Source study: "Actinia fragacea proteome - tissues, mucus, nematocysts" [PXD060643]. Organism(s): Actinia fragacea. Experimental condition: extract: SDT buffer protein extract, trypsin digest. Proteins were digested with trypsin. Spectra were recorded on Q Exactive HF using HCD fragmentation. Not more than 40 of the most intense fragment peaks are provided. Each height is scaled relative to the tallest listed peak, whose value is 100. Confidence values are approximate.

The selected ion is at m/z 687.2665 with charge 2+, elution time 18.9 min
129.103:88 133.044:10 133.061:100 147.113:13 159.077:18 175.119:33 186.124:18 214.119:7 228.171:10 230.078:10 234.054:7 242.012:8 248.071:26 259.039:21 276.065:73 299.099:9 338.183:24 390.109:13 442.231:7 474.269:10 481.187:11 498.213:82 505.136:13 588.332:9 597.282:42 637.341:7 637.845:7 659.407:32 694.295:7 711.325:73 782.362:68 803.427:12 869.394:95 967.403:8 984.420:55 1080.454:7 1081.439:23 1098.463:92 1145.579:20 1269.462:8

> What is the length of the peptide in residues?
Residue count: 11.

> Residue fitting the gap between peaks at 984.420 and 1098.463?
The gap equals 114.043 and corresponds to asparagine (N), which has a residue mass of 114.043.

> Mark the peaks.
175.119 (y1 +R), 338.183 (y2 +Y), 498.213 (y3 +C[Carbamidomethyl]), 597.282 (y4 +V), 711.325 (y5 +N), 782.362 (y6 +A), 869.394 (y7 +S), 984.420 (y8 +D), 1098.463 (y9 +N), 276.065 (b2 +DC[Carbamidomethyl]), 390.109 (b3 +N), 505.136 (b4 +D), 481.187 (y3-NH3), 694.295 (y5-NH3), 967.403 (y8-NH3), 1080.454 (y9-H2O), 1081.439 (y9-NH3), 248.071 (a2), 159.077 (internal SA), 186.124 (internal NV-CO), 214.119 (internal NV), 230.078 (internal ND), 133.044 (Imm-C(cam))

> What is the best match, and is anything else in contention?
DC[Carbamidomethyl]NDSANVC[Carbamidomethyl]YR
P(correct): 99%

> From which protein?
Cellular nucleic acid-binding protein-like (LOC116305876, A0A6P8IX35, Actinia tenebrosa), residues 150 to 160.

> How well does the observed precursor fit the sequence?
That is an error of +3.5 ppm, since the calculated m/z is 687.2641.

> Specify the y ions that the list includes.
y1, y2, y3, y4, y5, y6, y7, y8 and y9.

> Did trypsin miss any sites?
Count: 0.